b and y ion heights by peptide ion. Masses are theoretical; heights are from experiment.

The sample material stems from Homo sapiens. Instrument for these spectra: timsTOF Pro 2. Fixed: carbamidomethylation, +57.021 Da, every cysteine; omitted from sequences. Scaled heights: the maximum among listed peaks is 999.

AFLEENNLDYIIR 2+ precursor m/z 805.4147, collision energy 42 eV
219.113 636 b2
288.203 733 y2
332.197 824 b3
401.287 629 y3
461.239 791 b4
564.350 603 y4
679.377 798 y5
792.461 415 y6
818.368 474 b7
906.504 460 y7
931.452 389 b8
1020.547 999 y8
1149.590 474 y9
1278.632 539 y10
1391.717 402 y11

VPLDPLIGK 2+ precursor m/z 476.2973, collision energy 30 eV
317.218 389 y3
430.302 201 y4
522.292 497 b5
527.355 441 y5
635.376 164 b6
642.382 999 y6
755.466 537 y7
852.519 233 y8

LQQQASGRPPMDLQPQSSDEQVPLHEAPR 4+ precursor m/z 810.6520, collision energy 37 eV
242.150 447 b2
272.172 403 y2
370.208 392 b3
410.227 368 y7²⁺
435.233 310 b8²⁺
472.251 231 y4
498.267 525 b4
532.286 521 b10²⁺
588.312 317 y10²⁺
689.341 580 y12²⁺
722.394 321 y6
775.891 302 b14²⁺
819.447 999 y7
845.413 259 y15²⁺
918.516 325 y8
1175.617 227 y10
1292.632 353 y23²⁺
1371.667 227 y25²⁺

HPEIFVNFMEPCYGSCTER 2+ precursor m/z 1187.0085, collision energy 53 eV
364.162 489 b3
624.314 361 b5
709.293 999 y6
723.382 609 b6
984.494 475 b8
1115.534 659 b9
1244.577 907 b10

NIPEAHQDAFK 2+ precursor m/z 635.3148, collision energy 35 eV
228.134 519 b2
294.181 388 y2
480.245 348 y4
608.304 567 y5
662.326 364 b6
745.363 999 y6
816.400 503 y7
905.411 340 b8
945.442 212 y8
976.448 280 b9
1042.495 803 y9

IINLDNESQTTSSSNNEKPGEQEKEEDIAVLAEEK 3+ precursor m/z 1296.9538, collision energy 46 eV
476.235 682 y4
569.329 919 b5
589.319 547 y5
688.388 999 y6
1027.505 380 b9
1128.553 809 b10
1287.114 793 y23²⁺

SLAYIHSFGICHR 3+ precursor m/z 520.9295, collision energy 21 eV
272.160 240 b3
472.209 184 y3
507.240 437 y8²⁺
563.782 291 y9²⁺
642.314 196 y5
645.314 318 y10²⁺
680.833 999 y11²⁺
876.414 225 y7
1013.473 209 y8

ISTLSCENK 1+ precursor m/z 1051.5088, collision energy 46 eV
390.198 389 y3
502.287 999 b5
637.261 323 y5
750.345 730 y6
851.393 479 y7

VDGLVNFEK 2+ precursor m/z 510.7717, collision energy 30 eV
423.224 732 y3
537.267 999 y4
636.335 598 y5
806.441 614 y7
921.468 779 y8